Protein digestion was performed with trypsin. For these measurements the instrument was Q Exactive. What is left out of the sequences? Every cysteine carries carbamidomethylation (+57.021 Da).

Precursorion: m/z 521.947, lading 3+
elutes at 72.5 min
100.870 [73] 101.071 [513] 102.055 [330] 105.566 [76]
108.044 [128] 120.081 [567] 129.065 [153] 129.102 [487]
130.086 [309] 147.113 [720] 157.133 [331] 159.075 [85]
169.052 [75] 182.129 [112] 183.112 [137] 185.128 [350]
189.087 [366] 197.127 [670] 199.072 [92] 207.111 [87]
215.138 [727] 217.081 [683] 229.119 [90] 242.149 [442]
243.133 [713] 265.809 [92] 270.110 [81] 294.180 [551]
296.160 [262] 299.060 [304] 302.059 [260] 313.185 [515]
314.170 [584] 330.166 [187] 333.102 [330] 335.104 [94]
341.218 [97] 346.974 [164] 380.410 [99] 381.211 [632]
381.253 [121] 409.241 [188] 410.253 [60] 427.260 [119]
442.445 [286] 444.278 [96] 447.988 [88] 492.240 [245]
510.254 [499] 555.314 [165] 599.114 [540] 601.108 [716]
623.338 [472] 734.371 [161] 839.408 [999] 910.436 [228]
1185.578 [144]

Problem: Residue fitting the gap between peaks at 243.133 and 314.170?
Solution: Spacing 71.037 -> alanine (A), residue mass 71.037.

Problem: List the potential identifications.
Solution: ELALQVASEIESFK
Conf.: 99%

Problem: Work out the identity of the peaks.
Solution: {"839.408": "y7", "215.138": "a2", "147.113": "y1", "243.133": "b2", "217.081": "int SE", "381.211": "y3", "314.170": "b3", "120.081": "imm F", "294.180": "y2", "313.185": "int ALQ", "101.071": "imm Q", "510.254": "y4", "129.102": "y1-18", "623.338": "y5", "242.149": "int LQ", "189.087": "int SE-28", "185.128": "int LA", "157.133": "int LA-28", "102.055": "a1", "130.086": "y1-17", "296.160": "b3-18", "492.240": "y4-18", "409.241": "b4-18", "330.166": "int SEI", "555.314": "b5", "734.371": "y6-18", "341.218": "int LQV", "199.072": "int SE-18", "159.075": "int AS"}

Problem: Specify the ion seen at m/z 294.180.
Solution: m/z 294.180 is due to y2, that is, the last 2 residues (FK), charge 1+.